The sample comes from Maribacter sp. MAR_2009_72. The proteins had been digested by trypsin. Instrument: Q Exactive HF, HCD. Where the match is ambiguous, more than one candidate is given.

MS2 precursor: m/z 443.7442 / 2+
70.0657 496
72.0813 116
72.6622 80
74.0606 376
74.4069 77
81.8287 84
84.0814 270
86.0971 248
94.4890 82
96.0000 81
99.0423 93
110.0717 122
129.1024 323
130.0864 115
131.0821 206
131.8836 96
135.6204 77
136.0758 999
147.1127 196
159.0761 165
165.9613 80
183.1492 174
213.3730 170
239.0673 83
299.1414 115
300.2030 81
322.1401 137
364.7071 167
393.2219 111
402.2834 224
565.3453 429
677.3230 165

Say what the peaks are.
immonium V 72.0813, a1 74.0606, immonium K-NH3 84.0814, y1-H2O 129.1024, y1-NH3 130.0864, a2 131.0821, immonium Y 136.0758, y1 147.1127, b2 159.0761, b3 322.1401, y5(2+) 364.7071, y6(2+) 393.2219, y3 402.2834, y4 565.3453

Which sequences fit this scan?
TGYYVRK
Estimated confidence: 99%
Other contenders: n/a